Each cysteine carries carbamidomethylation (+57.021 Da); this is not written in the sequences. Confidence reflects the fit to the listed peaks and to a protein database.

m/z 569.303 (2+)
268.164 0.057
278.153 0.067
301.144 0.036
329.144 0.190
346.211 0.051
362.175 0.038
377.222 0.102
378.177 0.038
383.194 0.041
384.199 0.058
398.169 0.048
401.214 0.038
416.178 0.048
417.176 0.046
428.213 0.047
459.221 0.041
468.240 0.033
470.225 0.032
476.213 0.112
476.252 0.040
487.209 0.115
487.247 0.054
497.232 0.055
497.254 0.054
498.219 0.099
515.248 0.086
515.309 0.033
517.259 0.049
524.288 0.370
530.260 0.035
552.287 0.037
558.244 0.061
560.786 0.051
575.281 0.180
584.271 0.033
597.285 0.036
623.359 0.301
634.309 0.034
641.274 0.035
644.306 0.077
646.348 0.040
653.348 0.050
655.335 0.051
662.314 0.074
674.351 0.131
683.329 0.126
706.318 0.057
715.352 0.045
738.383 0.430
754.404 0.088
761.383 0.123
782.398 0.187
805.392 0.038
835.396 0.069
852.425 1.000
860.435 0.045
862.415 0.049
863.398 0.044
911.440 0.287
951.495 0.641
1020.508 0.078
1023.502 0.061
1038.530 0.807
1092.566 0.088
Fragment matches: y2 = 278.153; y3 = 377.222; y4 = 524.288; y5 = 623.359; y6 = 738.383; y7 = 852.425; y8 = 951.495; y8^2 = 476.252; y9 = 1038.530; b5 = 515.248; b7 = 761.383; y7-17 = 835.396; y9-18 = 1020.508; b3-18 = 268.164; b4-17 = 383.194; b5-18 = 497.232; b5-17 = 498.219; b6-17 = 597.285; a5 = 487.247; parent-17^2 = 560.786; int. VND = 329.144; int. VFV = 346.211; int. SVND = 416.178; int. VNDV = 428.213; int. NDVF = 476.213
Peptide call: VSVNDVFVMK, 99%
Modifications: none
Backbone bonds with an ion: 8 of 9
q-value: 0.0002
Source protein: Glutathione-dependent peroxiredoxin (CCNA_03505, A0A0H3CD91)
Protein's organism: Caulobacter vibrioides
Neutral mass: 1136.591 Da
Peptide ends: one end was not made by the enzyme
Order taken from the database: M9-K10

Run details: Origin (species): Caulobacter vibrioides NA1000. Conditions of this sample: strain: NA1000; material: whole cells. Cleaved with trypsin. The peptides were measured on timsTOF Pro.